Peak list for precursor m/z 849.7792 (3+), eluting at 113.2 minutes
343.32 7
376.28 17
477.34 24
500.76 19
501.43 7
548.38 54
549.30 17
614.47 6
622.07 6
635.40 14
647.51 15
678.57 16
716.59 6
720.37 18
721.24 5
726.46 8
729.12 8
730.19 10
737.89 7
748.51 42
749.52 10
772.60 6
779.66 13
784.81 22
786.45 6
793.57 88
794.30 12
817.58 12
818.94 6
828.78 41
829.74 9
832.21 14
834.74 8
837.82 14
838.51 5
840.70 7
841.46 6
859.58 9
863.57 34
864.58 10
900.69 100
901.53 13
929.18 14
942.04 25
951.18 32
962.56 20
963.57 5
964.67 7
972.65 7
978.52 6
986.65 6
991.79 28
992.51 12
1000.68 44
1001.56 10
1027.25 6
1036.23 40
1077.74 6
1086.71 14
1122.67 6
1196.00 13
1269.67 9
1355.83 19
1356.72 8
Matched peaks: 376.28 y1+, 477.34 y2+, 548.38 y3+, 647.51 y4+, 748.51 y5+, 863.57 y6+, 962.56 y7+, 1122.67 b7+, 1269.67 b8+, 635.40 b8++, 793.57 b11++, 900.69 b13++, 951.18 b14++, 1000.68 b15++, 1036.23 b16++, 1086.71 b17++, 720.37 b10-H2O++, 942.04 b14-H2O++, 1077.74 b17-H2O++, 749.52 y5+ isotope, 864.58 y6+ isotope, 963.57 y7+ isotope
Matches:
* [+229.1629]-YRGENSWFSTQVDTVATK[+229.1629], 0.99
Calculated mass: 2546.3171 Da; Cleavages seen: 9 of 17; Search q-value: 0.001; From protein: Amino acid transporter heavy chain SLC3A2 (SLC3A2, P08195); Position in protein: 312-329; Protein's organism: Homo sapiens; Termini: one end was not made by the enzyme; Order not shown by the fragments: Y1-W7, S9-Q11

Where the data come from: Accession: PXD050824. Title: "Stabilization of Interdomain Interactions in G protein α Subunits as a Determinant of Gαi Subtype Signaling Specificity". Sample source (organism): Homo sapiens. The protein sample was treated with trypsin for digestion. Setup: Orbitrap Fusion, CID. The fragment scans are low resolution (about ±0.5 m/z).